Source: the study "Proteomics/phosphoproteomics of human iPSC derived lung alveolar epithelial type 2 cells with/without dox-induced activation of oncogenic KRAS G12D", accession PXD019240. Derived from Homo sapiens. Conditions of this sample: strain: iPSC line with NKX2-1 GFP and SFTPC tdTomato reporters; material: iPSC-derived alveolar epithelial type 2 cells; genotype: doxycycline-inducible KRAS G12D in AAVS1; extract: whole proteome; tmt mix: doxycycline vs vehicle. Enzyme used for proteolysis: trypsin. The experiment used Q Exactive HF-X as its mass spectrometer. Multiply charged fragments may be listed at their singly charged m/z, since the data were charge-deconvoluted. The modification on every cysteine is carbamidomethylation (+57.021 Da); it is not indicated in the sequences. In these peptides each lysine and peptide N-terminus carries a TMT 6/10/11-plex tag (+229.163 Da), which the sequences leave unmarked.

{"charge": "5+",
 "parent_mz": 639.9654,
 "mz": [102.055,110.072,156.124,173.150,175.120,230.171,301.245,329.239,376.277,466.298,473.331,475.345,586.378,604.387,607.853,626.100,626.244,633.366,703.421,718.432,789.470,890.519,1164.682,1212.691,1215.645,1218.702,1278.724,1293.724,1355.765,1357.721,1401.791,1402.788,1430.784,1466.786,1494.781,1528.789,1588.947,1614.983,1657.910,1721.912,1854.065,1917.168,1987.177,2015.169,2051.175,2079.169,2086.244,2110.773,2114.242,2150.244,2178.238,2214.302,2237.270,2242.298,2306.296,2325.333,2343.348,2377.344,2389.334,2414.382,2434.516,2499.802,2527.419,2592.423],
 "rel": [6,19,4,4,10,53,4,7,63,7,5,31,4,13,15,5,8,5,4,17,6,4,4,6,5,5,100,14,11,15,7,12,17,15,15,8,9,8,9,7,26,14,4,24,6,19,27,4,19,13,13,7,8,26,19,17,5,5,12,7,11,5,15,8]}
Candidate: VHEM[+15.9949]EKEHLNKVQTANEVK - 0.99
Modifications: oxidation on M4 | Molecular formula: C128[13C]16H239N33[15N]4O41S | Mass error: +0.4 ppm | Intensity explained: 58% | Backbone bonds with an ion: 14 of 18 | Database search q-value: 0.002 | Protein match: Kinesin-1 heavy chain (KIF5B, P33176) | Protein positions: 680-698 | Observed mass: 3194.791 Da | Stretches of unproven order: E3-E7
Peaks accounted for: immonium E at 102.06 | immonium H at 110.07 | whole tag at 230.17 | a1 at 301.25 | b1 at 329.24 | y1 at 376.28 | b2 at 466.30 | y2 at 475.35 | y3-H2O at 586.38 | y3 at 604.39 | y4 at 718.43 | y5 at 789.47 | y6 at 890.52 | b6-CH4SO at 1164.68 | b7-CH4SO at 1293.72 | b7 at 1357.72 | b8-CH4SO at 1430.78 | a8 at 1466.79 | b8 at 1494.78 | y10 at 1588.95 | b10-CH4SO at 1657.91 | b10 at 1721.91 | b11-CH4SO at 2015.17 | a11 at 2051.18 | b11 at 2079.17 | b12-CH4SO at 2114.24 | a12 at 2150.24 | b12 at 2178.24 | b13-CH4SO at 2242.30 | b13 at 2306.30 | b14-CH4SO at 2343.35 | b14-H2O at 2389.33 | b15-CH4SO at 2414.38 | b16 at 2592.42